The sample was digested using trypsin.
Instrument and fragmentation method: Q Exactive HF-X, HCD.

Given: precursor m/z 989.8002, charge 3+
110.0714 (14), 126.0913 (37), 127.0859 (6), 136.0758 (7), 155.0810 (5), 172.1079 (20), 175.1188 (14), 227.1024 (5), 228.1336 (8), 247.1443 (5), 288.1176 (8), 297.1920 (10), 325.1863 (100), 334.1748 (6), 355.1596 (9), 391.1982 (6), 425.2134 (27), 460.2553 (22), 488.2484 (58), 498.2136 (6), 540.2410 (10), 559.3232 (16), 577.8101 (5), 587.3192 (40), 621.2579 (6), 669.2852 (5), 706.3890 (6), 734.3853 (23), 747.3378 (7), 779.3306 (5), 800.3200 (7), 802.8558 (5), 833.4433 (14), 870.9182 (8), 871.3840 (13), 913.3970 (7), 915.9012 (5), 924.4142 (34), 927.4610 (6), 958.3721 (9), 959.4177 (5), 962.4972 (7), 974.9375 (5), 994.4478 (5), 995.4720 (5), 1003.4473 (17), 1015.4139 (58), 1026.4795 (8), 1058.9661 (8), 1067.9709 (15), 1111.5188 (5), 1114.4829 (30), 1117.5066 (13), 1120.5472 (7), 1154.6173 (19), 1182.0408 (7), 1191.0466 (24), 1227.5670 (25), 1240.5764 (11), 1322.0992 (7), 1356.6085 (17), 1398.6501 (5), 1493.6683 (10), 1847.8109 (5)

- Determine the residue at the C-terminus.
  Residue: arginine (R).

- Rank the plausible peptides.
  #1 PGK(+42.01)YVFVEGTPEQHELVGSAMEDSYR (firm, 99%)

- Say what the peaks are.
  y1 = 175.1188, y3 = 425.2134, y4 = 540.2410, y5 = 669.2852, y6 = 800.3200, y9 = 1015.4139, y10 = 1114.4829, y11 = 1227.5670, y12 = 1356.6085, y13 = 1493.6683, y13²⁺ = 747.3378, y16 = 1847.8109, y16²⁺ = 924.4142, y17²⁺ = 974.9375, y18²⁺ = 1003.4473, y19²⁺ = 1067.9709, y20²⁺ = 1117.5066, y21²⁺ = 1191.0466, y22²⁺ = 1240.5764, y23²⁺ = 1322.0992, b2 = 155.0810, b3 = 325.1863, b4 = 488.2484, b5 = 587.3192, b6 = 734.3853, b8 = 962.4972, b15²⁺ = 870.9182, b16²⁺ = 927.4610, y14-NH3²⁺ = 802.8558, y16-NH3²⁺ = 915.9012, y18-H2O²⁺ = 994.4478, y19-H2O²⁺ = 1058.9661, y21-H2O²⁺ = 1182.0408, y24-NH3²⁺ = 1398.6501, a2 = 127.0859, a3 = 297.1920, a4 = 460.2553, a5 = 559.3232, a6 = 706.3890, internal PE = 227.1024, internal GK(+42.01) = 228.1336, internal VF = 247.1443, internal EGT = 288.1176, internal K(+42.01)Y = 334.1748, internal PEQ = 355.1596, internal GK(+42.01)Y = 391.1982, internal PEQHE = 621.2579, imm. H = 110.0714, imm. K(ac)-NH3 = 126.0913, imm. Y = 136.0758

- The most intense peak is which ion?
  m/z 325.1863 is identified as b3, representing the first 3 residues (PGK), charge 1+.